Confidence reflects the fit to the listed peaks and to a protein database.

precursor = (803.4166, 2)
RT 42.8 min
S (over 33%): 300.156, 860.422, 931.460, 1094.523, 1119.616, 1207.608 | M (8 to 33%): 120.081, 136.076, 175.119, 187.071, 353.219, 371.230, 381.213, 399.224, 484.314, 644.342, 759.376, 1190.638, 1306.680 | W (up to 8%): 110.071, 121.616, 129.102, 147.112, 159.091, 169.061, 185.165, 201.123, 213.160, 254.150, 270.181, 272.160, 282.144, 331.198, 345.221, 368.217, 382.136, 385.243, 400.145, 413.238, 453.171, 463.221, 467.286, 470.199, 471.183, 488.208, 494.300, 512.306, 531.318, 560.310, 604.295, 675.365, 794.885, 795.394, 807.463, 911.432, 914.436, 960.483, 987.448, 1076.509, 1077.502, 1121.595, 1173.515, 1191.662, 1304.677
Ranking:
#1 EGLVLYATDNNAGLR [99%]
Monoisotopic mass: 1604.8158 Da
Matched intensity: 68%
Cleavages seen: 10 of 14
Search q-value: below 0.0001
Order not shown by the fragments: E1-G2, N10-A12, G13-L14
Annotation: {"Y immonium": 136.076, "b(2)-H2O": 169.061, "y(1)": 175.119, "LV-CO internal": 185.165, "b(2)": 187.071, "LV internal": 213.160, "GLV internal": 270.181, "a(3)": 272.160, "b(3)-H2O": 282.144, "b(3)": 300.156, "y(3)": 345.221, "a(4)": 371.230, "b(4)-H2O": 381.213, "b(4)": 399.224, "a(5)": 484.314, "b(5)-H2O": 494.300, "b(5)": 512.306, "y(6)": 644.342, "b(6)": 675.365, "y(7)": 759.376, "y(8)": 860.422, "y(9)-NH3": 914.436, "y(9)": 931.460, "y(10)-NH3": 1077.502, "y(10)": 1094.523, "y(11)": 1207.608, "y(12)": 1306.680}

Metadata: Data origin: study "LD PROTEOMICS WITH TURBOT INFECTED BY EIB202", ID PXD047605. Origin (species): Scophthalmus maximus. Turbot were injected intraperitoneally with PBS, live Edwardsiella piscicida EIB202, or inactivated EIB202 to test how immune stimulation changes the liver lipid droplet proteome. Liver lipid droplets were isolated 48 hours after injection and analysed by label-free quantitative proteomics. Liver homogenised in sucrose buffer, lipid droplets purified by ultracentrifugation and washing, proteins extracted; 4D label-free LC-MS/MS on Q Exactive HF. Recorded for this sample: material: liver lipid droplets; time: 48 hours post-injection; treatment: PBS injection (control). The peptides come from proteins digested with trypsin. Mass spectrometer: Q Exactive HF. Fragmentation method: HCD.